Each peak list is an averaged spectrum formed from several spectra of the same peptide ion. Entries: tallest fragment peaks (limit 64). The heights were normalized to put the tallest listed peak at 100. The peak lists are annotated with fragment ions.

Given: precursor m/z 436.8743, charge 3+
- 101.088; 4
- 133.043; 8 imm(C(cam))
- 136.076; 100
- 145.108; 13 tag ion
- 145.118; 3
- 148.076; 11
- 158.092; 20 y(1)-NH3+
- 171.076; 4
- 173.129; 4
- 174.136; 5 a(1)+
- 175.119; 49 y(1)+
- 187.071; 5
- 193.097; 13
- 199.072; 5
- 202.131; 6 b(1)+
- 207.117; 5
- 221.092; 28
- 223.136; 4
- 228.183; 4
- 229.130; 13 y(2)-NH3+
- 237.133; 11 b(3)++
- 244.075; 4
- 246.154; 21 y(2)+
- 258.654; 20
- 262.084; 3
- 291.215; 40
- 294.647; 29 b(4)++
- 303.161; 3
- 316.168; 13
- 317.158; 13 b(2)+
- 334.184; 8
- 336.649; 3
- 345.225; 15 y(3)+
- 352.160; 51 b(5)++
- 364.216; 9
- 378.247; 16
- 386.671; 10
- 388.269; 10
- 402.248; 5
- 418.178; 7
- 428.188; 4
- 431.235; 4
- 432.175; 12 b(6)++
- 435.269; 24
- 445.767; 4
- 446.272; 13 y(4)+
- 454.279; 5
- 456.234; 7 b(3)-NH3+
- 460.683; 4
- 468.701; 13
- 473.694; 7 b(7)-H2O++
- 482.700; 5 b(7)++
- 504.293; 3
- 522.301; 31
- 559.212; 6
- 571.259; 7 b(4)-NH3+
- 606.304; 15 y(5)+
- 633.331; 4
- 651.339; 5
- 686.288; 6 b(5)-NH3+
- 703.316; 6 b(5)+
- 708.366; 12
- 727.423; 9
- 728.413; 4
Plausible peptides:
1) [+144.1021]-GDRDDC[+57.0215]TVAR | 99%
Modifications: an iTRAQ 4-plex tag on the N-terminus and carbamidomethylation on C6 | Theoretical neutral mass: 1307.6010 Da | Share of listed intensity explained: 41% | Protein match: Probable carotenoid cleavage dioxygenase 4, chloroplastic (CCD4, O49675) | Residues the ladder does not order: none

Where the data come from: Material from Arabidopsis thaliana was analysed. Ions fragmented via HCD.